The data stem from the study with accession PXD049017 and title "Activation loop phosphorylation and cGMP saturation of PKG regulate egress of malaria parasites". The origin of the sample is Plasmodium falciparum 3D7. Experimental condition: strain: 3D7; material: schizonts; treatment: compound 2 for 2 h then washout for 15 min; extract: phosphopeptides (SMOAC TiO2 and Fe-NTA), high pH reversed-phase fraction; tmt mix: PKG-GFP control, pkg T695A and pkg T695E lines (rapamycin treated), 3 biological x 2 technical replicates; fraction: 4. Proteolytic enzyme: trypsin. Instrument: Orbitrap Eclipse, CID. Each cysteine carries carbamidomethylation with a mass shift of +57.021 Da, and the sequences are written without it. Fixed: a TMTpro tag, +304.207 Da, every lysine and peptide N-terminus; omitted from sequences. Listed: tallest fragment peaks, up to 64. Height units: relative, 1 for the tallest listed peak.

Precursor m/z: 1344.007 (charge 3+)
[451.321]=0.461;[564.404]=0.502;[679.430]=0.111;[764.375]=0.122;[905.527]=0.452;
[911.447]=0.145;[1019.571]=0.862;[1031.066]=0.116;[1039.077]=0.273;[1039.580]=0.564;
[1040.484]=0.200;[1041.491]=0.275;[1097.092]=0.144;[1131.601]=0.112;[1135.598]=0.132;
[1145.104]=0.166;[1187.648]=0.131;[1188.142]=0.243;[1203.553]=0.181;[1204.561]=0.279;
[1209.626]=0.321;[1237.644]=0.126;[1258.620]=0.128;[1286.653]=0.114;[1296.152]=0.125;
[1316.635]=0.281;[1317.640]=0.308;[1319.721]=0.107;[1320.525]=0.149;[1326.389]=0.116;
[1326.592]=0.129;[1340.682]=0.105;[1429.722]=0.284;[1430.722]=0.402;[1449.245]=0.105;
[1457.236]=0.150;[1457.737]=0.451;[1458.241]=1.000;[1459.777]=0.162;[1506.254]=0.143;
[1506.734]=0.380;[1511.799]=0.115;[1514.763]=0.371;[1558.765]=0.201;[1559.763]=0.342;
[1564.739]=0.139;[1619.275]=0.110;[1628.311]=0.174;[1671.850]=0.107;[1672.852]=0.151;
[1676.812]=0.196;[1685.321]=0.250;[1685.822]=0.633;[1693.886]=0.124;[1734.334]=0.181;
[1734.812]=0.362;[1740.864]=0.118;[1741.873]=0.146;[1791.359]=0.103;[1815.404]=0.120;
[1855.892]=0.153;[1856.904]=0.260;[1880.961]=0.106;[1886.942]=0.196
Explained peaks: 451.321 y1 | 564.404 y2 | 679.430 y3 | 905.527 y5 | 1019.571 y6 | 1039.077 y13^2 | 1741.873 y24^2 | 764.375 b4 | 911.447 b5 | 1040.484 b6 | 1203.553 b7 | 1316.635 b8 | 1429.722 b9 | 1558.765 b10 | 1671.850 b11 | 1187.648 y16-H3PO4^2 | 1740.864 b12-H3PO4 | 1855.892 b13-H3PO4 | 1237.644 b16-H3PO4^2 | 1457.236 b20-H3PO4^2 | 1039.580 y13^2 M+1 | 1188.142 y16-H3PO4^2 M+1 | 1317.640 b8 M+1 | 1430.722 b9 M+1 | 1457.737 b20-H3PO4^2 M+1 | 1458.241 b20-H3PO4^2 M+2 | 1559.763 b10 M+1 | 1672.852 b11 M+1 | 1856.904 b13-H3PO4 M+1
Best hit: NESEFEYLLELS[+79.9663]DKEGPNLDNPEDLK 99%
Molecular formula: C156[13C]21H277N34[15N]6O63P | Theoretical neutral mass: 4028.9965 Da | Matched intensity: 57% | Bond coverage: 15 of 25 | Protein's organism: Plasmodium falciparum